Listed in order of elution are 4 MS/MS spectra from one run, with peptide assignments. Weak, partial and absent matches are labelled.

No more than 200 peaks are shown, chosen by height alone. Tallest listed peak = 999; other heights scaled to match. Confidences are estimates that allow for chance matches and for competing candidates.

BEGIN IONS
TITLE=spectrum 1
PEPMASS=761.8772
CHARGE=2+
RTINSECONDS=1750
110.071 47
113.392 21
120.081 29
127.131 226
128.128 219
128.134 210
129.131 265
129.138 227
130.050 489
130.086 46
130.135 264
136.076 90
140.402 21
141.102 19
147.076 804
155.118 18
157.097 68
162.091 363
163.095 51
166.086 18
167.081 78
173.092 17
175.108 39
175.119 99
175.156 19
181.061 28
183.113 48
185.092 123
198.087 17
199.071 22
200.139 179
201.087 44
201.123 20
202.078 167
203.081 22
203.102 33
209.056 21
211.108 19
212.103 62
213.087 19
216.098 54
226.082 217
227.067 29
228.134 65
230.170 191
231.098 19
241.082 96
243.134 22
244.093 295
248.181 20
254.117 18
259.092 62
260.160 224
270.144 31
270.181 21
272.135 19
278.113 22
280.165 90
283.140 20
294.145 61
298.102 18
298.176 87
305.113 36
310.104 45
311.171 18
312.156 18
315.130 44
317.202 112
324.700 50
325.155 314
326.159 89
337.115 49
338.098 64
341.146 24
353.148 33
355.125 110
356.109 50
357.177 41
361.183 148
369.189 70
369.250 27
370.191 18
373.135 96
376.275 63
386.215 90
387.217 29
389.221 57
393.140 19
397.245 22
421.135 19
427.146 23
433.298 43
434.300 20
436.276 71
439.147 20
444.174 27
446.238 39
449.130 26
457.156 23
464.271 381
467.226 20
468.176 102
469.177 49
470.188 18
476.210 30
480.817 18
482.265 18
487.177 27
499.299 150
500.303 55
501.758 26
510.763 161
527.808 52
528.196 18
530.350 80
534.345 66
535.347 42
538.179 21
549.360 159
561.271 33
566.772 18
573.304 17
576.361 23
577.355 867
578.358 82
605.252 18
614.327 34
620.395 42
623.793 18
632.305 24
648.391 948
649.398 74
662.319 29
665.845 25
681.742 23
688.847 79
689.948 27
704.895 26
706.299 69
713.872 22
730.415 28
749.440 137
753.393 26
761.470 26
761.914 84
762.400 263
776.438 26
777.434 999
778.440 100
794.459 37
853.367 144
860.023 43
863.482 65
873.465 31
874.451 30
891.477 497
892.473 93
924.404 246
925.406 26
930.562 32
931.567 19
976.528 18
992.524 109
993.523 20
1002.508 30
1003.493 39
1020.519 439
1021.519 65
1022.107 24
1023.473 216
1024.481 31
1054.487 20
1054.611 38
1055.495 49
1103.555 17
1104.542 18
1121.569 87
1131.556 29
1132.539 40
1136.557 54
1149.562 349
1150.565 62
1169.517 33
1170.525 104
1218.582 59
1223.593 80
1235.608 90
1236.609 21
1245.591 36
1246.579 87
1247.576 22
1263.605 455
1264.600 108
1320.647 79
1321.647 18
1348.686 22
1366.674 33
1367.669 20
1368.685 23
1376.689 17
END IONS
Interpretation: (+229.16)-SFIAENEENIQ
Confidence: probable, 90%
Assigned peaks: 777.43 (b5), 648.39 (b4), 577.36 (b3), 147.08 (y1), 891.48 (b6), 1263.61 (b9), 1020.52 (b7), 464.27 (b2), 1149.56 (b8), 244.09 (int(EN)), 129.13 (reporter), 130.14 (reporter), 129.14 (reporter), 127.13 (reporter), 260.16 (y2), 128.13 (reporter), 226.08 (int(EN-H2O)), 128.13 (reporter), 230.17 (tag ion), 200.14 (int(NI-CO)), 549.36 (a3), 749.44 (a5), 317.20 (b1), 355.13 (int(ENE-H2O)), 992.52 (a7), 1264.60 (b9 isotope), 778.44 (b5 isotope), 241.08 (int(EE-H2O)), 373.14 (int(ENE)), 892.47 (b6 isotope), 1235.61 (a9), 1246.58 (b9-NH3), 1121.57 (a8), 578.36 (b3 isotope), 649.40 (b4 isotope), 436.28 (a2), 228.13 (int(NI)), 863.48 (a6), 1021.52 (b7 isotope), 259.09 (int(EE)), 1150.57 (b8 isotope), 216.10 (int(EN-CO)), 201.09 (int(AE)), 315.13 (int(AEN)), 620.40 (a4), 357.18 (y3-NH3), 1132.54 (b8-NH3), 1003.49 (b7-NH3), 1245.59 (b9-H2O), 873.47 (b6-H2O), 874.45 (b6-NH3), 1002.51 (b7-H2O), 1131.56 (b8-H2O), 120.08 (F immonium), 444.17 (int(AENE)), 487.18 (int(NEEN)), 1348.69 (a10), 243.13 (y2-NH3), 1247.58 (b9-NH3 isotope), 1236.61 (a9 isotope), 993.52 (a7 isotope), 231.10 (int(EE-CO)), 173.09 (int(AE-CO)), 1376.69 (b10)

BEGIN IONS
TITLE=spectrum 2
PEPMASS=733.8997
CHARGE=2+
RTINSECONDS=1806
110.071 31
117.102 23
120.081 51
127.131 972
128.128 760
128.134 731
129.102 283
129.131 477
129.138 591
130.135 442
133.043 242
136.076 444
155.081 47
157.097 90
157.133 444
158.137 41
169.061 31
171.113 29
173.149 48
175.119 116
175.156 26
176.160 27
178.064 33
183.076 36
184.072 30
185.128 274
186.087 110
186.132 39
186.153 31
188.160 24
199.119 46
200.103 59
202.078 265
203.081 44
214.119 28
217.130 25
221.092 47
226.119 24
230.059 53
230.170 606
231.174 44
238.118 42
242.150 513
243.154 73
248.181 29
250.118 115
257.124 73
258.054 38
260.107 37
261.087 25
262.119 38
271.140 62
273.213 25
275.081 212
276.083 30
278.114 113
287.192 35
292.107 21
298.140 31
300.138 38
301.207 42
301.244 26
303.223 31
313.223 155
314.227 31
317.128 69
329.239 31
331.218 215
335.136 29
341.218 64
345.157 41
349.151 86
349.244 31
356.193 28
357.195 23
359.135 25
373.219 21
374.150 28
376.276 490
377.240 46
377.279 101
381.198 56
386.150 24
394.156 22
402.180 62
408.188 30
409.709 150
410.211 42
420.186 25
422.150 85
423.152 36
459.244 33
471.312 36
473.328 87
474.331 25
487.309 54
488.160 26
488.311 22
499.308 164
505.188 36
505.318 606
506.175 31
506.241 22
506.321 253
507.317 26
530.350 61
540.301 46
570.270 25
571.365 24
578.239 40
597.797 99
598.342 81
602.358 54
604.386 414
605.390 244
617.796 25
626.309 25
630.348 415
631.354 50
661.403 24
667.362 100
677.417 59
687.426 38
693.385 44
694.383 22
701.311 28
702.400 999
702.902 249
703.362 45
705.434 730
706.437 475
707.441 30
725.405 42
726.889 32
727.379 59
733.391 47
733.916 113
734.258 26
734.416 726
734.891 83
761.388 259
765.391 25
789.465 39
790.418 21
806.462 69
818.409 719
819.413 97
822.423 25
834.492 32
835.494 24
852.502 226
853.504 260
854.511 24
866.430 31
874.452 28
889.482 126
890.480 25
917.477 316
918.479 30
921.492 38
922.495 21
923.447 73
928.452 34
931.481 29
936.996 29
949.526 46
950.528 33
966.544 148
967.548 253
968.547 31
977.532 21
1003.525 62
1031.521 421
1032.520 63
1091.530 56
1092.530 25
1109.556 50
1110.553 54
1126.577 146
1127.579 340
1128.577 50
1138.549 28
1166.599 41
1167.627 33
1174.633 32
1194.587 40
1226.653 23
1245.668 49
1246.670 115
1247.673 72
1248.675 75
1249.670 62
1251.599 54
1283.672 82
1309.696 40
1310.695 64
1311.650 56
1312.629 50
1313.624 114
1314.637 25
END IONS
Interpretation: AIGVC(+57.02)NFTVEK(+229.16)
Confidence: confident, 99%
Assigned peaks: 127.13 (reporter), 128.13 (reporter), 128.13 (reporter), 705.43 (y4), 230.17 (tag ion), 505.32 (y2), 129.14 (reporter), 242.15 (b3), 376.28 (y1), 129.13 (reporter), 706.44 (y4 isotope), 157.13 (a2), 130.14 (reporter), 604.39 (y3), 185.13 (b2), 506.32 (y2 isotope), 605.39 (y3 isotope), 133.04 (C(cam) immonium), 852.50 (y5), 313.22 (a4), 966.54 (y6), 1126.58 (y7), 377.28 (y1 isotope), 422.15 (int(C(+57.02)NF)), 243.15 (b3 isotope), 317.13 (int(GVC(+57.02))), 341.22 (b4), 1110.55 (y7-NH3 isotope), 487.31 (y2-H2O), 120.08 (F immonium), 1109.56 (y7-NH3), 949.53 (y6-NH3), 231.17 (tag ion isotope), 158.14 (a2 isotope), 186.13 (b2 isotope), 687.43 (y4-H2O), 423.15 (int(C(+57.02)NF) isotope), 950.53 (y6-NH3 isotope), 834.49 (y5-H2O), 314.23 (a4 isotope), 707.44 (y4 2nd isotope), 374.15 (int(VC(+57.02)N)), 835.49 (y5-H2O isotope), 488.31 (y2-H2O isotope)

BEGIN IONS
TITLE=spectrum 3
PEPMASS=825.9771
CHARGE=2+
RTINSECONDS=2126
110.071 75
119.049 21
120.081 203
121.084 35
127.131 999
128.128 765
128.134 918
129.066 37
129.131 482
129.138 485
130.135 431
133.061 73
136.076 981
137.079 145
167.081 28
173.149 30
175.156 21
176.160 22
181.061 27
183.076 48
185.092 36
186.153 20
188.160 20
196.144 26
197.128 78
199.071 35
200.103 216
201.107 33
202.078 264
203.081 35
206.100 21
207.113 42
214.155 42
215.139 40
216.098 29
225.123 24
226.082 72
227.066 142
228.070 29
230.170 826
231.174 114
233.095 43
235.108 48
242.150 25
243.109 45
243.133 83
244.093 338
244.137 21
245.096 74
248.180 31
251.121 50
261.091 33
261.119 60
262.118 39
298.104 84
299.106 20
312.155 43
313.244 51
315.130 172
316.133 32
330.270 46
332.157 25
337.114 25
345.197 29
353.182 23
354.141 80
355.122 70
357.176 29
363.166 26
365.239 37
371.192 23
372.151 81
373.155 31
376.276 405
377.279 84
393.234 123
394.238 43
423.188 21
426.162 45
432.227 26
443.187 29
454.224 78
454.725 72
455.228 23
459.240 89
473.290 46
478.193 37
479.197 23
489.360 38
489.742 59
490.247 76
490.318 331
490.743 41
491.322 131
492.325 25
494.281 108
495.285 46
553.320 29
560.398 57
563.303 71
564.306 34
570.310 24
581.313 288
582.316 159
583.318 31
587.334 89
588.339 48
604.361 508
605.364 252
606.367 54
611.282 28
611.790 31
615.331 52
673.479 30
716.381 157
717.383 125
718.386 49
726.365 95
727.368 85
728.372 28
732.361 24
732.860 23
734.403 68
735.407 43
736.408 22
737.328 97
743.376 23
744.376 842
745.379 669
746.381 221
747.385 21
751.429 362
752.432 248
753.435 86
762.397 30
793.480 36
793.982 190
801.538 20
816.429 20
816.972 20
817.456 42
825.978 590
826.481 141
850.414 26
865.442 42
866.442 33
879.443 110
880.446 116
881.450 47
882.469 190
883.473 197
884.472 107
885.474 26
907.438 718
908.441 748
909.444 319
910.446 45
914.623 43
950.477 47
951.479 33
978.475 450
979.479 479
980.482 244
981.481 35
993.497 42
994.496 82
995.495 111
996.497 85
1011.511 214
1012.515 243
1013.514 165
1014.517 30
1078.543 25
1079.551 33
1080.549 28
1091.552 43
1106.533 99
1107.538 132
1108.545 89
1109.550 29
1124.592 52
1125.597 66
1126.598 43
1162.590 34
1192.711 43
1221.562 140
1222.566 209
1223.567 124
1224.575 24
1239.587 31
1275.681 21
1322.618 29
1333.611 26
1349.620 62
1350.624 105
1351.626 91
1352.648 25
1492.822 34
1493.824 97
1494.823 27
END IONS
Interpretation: (+229.16)-NN(+0.98)YDLQIALK(+229.16)
Confidence: possible, 40%
Could also be: (+229.16)-N(+0.98)NYDLQIALK(+229.16), unlikely, 20%
Assigned peaks, taking the likeliest candidate: 127.13 (reporter), 136.08 (Y immonium), 128.13 (reporter), 230.17 (tag ion), 128.13 (reporter), 825.98 (prec²⁺), 129.14 (reporter), 129.13 (reporter), 979.48 (b6 isotope), 978.48 (b6), 130.14 (reporter), 376.28 (y1), 980.48 (b6 2nd isotope), 137.08 (Y immonium isotope), 826.48 (prec²⁺ isotope), 231.17 (tag ion isotope), 737.33 (b4), 459.24 (b2), 377.28 (y1 isotope), 560.40 (y3), 950.48 (a6), 1091.55 (b7), 914.62 (y6), 1192.71 (y8), 817.46 (prec-NH3²⁺), 489.36 (y2), 981.48 (b6 3rd isotope), 1162.59 (b8), 951.48 (a6 isotope), 673.48 (y4), 850.41 (b5), 1275.68 (b9), 801.54 (y5), 816.97 (prec-H2O²⁺)

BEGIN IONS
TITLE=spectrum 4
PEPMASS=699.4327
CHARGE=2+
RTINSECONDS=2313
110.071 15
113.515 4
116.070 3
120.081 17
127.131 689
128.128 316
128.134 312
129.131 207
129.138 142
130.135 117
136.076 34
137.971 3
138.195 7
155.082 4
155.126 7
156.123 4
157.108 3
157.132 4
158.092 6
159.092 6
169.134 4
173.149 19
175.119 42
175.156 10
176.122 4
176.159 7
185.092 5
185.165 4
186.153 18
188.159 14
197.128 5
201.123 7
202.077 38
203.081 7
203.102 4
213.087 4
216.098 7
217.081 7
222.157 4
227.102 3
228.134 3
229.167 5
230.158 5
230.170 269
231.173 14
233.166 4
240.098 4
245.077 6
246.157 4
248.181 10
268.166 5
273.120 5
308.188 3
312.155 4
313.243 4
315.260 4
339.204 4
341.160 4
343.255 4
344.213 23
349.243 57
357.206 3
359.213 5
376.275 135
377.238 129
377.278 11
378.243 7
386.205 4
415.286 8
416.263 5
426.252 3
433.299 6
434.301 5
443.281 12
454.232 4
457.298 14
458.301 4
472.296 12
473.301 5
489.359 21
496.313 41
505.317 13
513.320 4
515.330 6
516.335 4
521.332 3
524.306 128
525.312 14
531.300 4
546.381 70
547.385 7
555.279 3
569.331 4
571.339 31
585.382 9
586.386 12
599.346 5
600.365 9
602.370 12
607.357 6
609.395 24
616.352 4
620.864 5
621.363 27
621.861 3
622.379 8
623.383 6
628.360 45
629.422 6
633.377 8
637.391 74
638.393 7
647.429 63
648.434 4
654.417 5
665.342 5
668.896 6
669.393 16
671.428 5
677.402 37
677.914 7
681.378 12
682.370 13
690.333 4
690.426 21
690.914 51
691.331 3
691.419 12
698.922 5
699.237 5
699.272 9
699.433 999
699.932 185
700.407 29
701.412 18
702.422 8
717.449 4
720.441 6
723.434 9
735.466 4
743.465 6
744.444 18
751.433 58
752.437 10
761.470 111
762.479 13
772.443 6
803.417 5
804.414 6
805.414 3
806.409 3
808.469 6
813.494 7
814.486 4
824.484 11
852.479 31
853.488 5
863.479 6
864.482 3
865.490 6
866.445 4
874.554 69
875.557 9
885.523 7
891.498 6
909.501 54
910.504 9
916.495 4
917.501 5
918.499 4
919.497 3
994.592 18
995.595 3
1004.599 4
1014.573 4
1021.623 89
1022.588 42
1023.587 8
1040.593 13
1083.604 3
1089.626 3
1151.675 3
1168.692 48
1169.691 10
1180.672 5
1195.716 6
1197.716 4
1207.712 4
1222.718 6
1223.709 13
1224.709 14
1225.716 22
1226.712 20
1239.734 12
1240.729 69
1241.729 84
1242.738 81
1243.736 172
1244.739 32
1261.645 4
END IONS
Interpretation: (+229.16)-FFINTGIK(+229.16)
Confidence: confident, 99%
Assigned peaks: 699.43 (prec²⁺), 127.13 (reporter), 128.13 (reporter), 128.13 (reporter), 230.17 (tag ion), 129.13 (reporter), 699.93 (prec²⁺ isotope), 129.14 (reporter), 376.28 (y1), 377.24 (b1), 524.31 (b2), 130.14 (reporter), 761.47 (y5), 1021.62 (y7), 637.39 (b3), 546.38 (y3), 874.55 (y6), 647.43 (y4), 751.43 (b4), 349.24 (a1), 909.50 (b6), 690.91 (prec-NH3²⁺), 1022.59 (b7), 496.31 (a2), 852.48 (b5), 609.40 (a3), 690.43 (prec-H2O²⁺), 489.36 (y2), 994.59 (a7), 744.44 (y5-NH3), 120.08 (F immonium), 231.17 (tag ion isotope), 525.31 (b2 isotope), 762.48 (y5 isotope), 691.42 (prec-NH3²⁺ isotope), 824.48 (a5), 377.28 (y1 isotope), 752.44 (b4 isotope), 723.43 (a4), 875.56 (y6 isotope), 910.50 (b6 isotope), 1023.59 (b7 isotope), 638.39 (b3 isotope), 547.39 (y3 isotope), 378.24 (b1 isotope), 216.10 (int(NT)), 743.47 (y5-H2O), 629.42 (y4-H2O), 891.50 (b6-H2O), 273.12 (int(NTG)), 853.49 (b5 isotope), 1004.60 (y7-NH3), 648.43 (y4 isotope), 386.21 (int(INTG)), 228.13 (int(IN)), 995.60 (a7 isotope)

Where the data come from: Origin (species): Chryseobacterium sp. P567. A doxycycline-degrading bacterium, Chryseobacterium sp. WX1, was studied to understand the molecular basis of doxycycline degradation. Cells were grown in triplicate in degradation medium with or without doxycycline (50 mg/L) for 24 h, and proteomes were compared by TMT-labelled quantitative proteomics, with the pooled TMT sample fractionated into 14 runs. Sample conditions: strain: WX1; material: cells; time: 24 h; medium: doxycycline degradation medium. For digestion, trypsin was used. Fragmentation was carried out by HCD, with Orbitrap Exploris 480 as the instrument.